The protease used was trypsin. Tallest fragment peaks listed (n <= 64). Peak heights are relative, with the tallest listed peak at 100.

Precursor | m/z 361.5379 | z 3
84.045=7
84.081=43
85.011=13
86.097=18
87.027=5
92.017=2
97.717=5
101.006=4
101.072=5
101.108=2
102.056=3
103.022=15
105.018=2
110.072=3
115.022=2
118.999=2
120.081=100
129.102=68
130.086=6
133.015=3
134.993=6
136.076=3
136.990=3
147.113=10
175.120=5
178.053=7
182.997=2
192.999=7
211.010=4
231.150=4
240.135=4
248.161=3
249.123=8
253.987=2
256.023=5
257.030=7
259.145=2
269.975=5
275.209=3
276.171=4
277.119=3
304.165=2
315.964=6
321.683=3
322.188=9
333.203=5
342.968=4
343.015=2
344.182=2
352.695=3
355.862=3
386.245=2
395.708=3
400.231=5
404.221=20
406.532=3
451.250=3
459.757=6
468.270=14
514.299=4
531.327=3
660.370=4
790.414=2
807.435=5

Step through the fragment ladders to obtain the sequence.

The precursor ion (m/z 361.5379, charge 3+) has a neutral mass of 1081.592 Da.

y series from the C-terminal end, starting value H2O + H+ (19.018):
y1 147.113: +128.095 = K
y2 275.209: +128.096 = K
y4 531.327: +256.118 = possibly Q + Q
y5 660.370: +129.043 = E
y6 807.435: +147.065 = F
From the last y ion to the intact peptide (MH+): 275.16 = maybe F + K; order not shown

These steps get as far as {275.16}FE{256.118}KK, leaving the gaps open.

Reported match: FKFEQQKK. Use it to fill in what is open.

Gap 275.16 -> FK (275.163)
Gap 256.118 -> QQ (256.117)
The whole peptide comes to 1081.592 Da, against 1081.592 measured.

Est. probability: 0.99
Marked peaks:
E-H2O immonium 84.045
K-NH3 immonium 84.081
Q immonium 101.072
K immonium 101.108
E immonium 102.056
F immonium 120.081
y1-H2O 129.102
y1-NH3 130.086
y1 147.113
b2-NH3 259.145
y2 275.209
b2 276.171
y5-H2O++ 321.683
prec-NH3+++ 355.862
y3-NH3 386.245
y6-NH3++ 395.708
y6++ 404.221
y7-NH3++ 459.757
y7++ 468.270
y4-NH3 514.299
y4 531.327
y5 660.370
y6-NH3 790.414
y6 807.435